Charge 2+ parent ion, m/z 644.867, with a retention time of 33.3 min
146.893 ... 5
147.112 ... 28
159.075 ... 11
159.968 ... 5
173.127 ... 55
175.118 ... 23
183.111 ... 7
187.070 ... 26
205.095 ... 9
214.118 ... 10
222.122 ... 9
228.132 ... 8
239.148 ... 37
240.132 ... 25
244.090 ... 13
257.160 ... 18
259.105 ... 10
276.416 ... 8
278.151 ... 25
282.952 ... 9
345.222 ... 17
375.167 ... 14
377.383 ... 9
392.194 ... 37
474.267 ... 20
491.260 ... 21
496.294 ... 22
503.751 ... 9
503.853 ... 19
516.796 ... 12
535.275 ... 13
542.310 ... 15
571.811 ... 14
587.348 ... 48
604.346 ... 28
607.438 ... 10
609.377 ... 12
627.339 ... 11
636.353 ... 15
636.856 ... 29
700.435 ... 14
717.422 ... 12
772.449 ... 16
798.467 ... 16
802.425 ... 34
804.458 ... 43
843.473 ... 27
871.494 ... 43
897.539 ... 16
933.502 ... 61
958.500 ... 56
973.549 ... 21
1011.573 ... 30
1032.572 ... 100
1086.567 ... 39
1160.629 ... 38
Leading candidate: KQVESILVNMK
How sure: secure
Formula: C56H101N15O17S; Matched intensity: 47%; Bonds covered: 10 of 10; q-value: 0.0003; Order taken from the database: none
Ion assignments: {"147.112": "y1", "278.151": "y2", "392.194": "y3", "491.260": "y4", "604.346": "y5", "717.422": "y6", "804.458": "y7", "933.502": "y8", "1032.572": "y9", "516.796": "y9++", "1160.629": "y10", "257.160": "b2", "798.467": "b7", "897.539": "b8", "1011.573": "b9", "571.811": "b10++", "375.167": "y3-NH3", "239.148": "b2-H2O", "240.132": "b2-NH3", "636.353": "precursor-NH3++", "214.118": "int(VN)", "228.132": "int(QV)"}
Likely also present: SIQDAYIHAIR, 2+, precursor 643.84. Ions: y1 175.118, y4 496.294, y5 609.377, y7 843.473, y8 958.500, y9 1086.567

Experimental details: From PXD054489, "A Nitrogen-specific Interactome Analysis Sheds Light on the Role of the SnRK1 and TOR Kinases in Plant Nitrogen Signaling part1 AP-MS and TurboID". The specimen is from Arabidopsis thaliana. Conditions of this sample: strain: PSB-D cell culture; material: cell suspension culture cells. The sample was digested using trypsin. Instrument | Q Exactive.